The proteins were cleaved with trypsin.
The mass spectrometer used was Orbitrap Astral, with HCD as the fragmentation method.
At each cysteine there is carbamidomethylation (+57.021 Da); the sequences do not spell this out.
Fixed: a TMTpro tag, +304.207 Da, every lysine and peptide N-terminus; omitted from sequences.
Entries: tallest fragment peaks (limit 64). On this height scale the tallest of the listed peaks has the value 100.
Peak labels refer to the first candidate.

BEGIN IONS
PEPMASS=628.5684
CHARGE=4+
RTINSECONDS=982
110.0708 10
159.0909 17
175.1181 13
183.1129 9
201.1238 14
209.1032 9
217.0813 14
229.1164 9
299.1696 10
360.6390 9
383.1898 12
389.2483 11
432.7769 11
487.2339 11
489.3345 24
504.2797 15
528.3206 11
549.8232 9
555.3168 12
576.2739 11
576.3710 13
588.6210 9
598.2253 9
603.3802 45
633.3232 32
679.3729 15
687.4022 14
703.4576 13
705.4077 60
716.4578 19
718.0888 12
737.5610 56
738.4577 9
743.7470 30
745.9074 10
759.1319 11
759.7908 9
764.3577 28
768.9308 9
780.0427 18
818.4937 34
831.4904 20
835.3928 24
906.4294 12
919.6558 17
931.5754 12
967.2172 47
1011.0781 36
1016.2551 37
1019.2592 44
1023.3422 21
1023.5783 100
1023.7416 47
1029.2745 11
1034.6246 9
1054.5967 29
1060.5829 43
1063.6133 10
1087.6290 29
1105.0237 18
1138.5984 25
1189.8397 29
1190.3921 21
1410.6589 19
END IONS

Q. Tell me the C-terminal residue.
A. That is arginine (R).

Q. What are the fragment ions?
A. 175.1181 y1 +R; 389.2483 y3 +LT; 504.2797 y4 +D; 633.3232 y5 +E; 764.3577 y6 +M; 835.3928 y7 +A; 906.4294 y8 +A; 489.3345 b2 +LA; 576.3710 b3 +S; 705.4077 b4 +E; 818.4937 b5 +I; 931.5754 b6 +L; 687.4022 b4-H2O; 487.2339 internal LMQN; 159.0909 Imm-W

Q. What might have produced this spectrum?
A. LASEILMQNWDAAMEDLTR [high]